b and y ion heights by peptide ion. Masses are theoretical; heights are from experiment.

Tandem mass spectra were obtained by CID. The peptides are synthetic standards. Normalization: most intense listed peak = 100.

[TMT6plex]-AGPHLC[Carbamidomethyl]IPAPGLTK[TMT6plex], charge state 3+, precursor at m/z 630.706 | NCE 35
188.642 2 y1^2
296.674 6 b4^2
353.216 8 b5^2
358.229 1 b2
372.744 35 y5^2
376.276 10 y1
408.263 2 y6^2
433.231 51 b6^2
455.282 2 b3
456.789 23 y7^2
477.323 13 y2
489.773 57 b7^2
513.331 5 y8^2
538.300 9 b8^2
573.818 41 b9^2
590.407 5 y3
592.340 8 b4
593.347 5 y9^2
622.345 5 b10^2
647.429 7 y4
649.889 2 y10^2
650.855 20 b11^2
705.424 5 b5
707.397 8 b12^2
718.418 6 y11^2
744.482 100 y5
757.921 3 b13^2
766.945 3 y12^2
815.519 4 y6
865.455 3 b6
912.572 60 y7
978.539 24 b7
1025.656 3 y8
1146.629 5 b9

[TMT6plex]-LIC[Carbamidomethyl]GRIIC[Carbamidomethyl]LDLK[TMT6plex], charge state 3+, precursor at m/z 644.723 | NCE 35
343.254 20 b1
359.239 3 y4^2
376.276 32 y1
415.249 8 b5^2
456.338 14 b2
471.791 6 b6^2
489.360 62 y2
495.796 3 y6^2
528.333 6 b7^2
552.338 3 y7^2
604.387 18 y3
608.349 11 b8^2
616.369 25 b3
630.389 17 y8^2
658.900 4 y9^2
664.891 8 b9^2
673.390 15 b4
717.471 11 y4
722.404 100 b10^2
738.915 13 y10^2
778.946 14 b11^2
795.457 28 y11^2
829.492 3 b5
877.501 11 y5
942.576 1 b6
990.586 4 y6
1055.660 1 b7
1103.670 4 y7
1443.801 3 b10

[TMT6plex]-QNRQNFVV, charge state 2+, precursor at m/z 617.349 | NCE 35
217.155 1 y2
358.229 5 b1
378.719 4 b4^2
435.741 17 b5^2
472.272 5 b2
478.266 3 y4
509.275 74 b6^2
558.809 100 b7^2
628.373 4 b3
756.431 2 b4
762.426 2 y6
870.474 3 b5
876.469 8 y7
1017.543 4 b6

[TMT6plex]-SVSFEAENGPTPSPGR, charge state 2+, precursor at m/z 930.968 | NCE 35
317.202 26 b1
329.193 14 y3
416.225 36 y4
503.303 32 b3
513.278 35 y5
606.286 3 y12^2
614.326 3 y6
650.371 29 b4
711.378 21 y7
723.336 4 y14^2
768.400 53 y8
779.414 100 b5
850.451 46 b6
882.443 93 y9
979.493 76 b7
1011.485 29 y10
1082.522 94 y11
1093.536 45 b8
1150.558 34 b9
1211.565 34 y12
1247.611 4 b10
1348.658 32 b11
1358.634 31 y13
1445.711 67 b12
1532.743 15 b13
1544.734 26 y15
1686.817 14 b15

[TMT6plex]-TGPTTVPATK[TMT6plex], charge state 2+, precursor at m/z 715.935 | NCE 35
331.218 8 b1
376.276 10 y1
388.239 7 b2
477.323 10 y2
548.361 3 y3
586.340 6 b4
645.413 100 y4
687.387 24 b5
744.482 12 y5
786.456 43 b6
845.529 6 y6
946.577 1 y7
954.546 5 b8
1043.630 10 y8
1055.593 4 b9
1100.651 12 y9

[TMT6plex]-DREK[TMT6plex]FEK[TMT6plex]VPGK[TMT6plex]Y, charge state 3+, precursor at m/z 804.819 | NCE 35
345.197 10 b1
347.210 1 y4^2
396.744 31 y5^2
494.303 9 b4^2
501.298 5 b2
539.339 6 y2
567.837 4 b5^2
575.373 22 y6^2
596.361 19 y3
630.341 12 b3
632.359 26 b6^2
639.895 5 y7^2
693.413 100 y4
713.429 17 y8^2
792.482 36 y5
810.987 19 b7^2
860.522 83 b8^2
892.058 22 y9^2
909.048 4 b9^2
937.559 5 b10^2
956.579 18 y10^2
987.599 4 b4
1034.630 19 y11^2
1134.667 8 b5
1149.740 10 y6
1263.710 12 b6
1278.782 1 y7
1720.036 3 b8

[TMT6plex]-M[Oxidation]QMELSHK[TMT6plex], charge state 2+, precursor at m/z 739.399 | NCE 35
376.276 100 y1
377.206 40 b1
505.264 10 b2
513.335 64 y2
551.300 19 y7^2
600.367 71 y3
636.305 22 b3
713.451 92 y4
765.347 40 b4
842.493 42 y5
878.431 34 b5
965.463 23 b6
973.534 26 y6
1101.592 31 y7
1102.522 46 b7

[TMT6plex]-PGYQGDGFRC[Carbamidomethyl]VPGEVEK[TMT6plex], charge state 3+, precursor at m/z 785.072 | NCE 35
376.276 14 y1
384.244 2 b2
444.255 4 y6^2
505.318 6 y2
547.308 6 b3
604.387 23 y3
651.856 3 y9^2
675.366 9 b4
684.322 11 b10^2
725.390 3 y10^2
732.388 5 b5
733.429 13 y4
753.900 100 y11^2
790.451 3 y5
811.414 4 y12^2
839.925 4 y13^2
847.415 83 b6
875.414 12 b14^2
887.504 41 y6
904.436 12 b7
924.949 2 b15^2
985.486 5 y15^2
986.572 5 y7
989.470 18 b16^2
1013.996 8 y16^2
1051.505 3 b8
1146.603 4 y8
1449.772 2 y10
1466.705 2 b11
1506.794 2 y11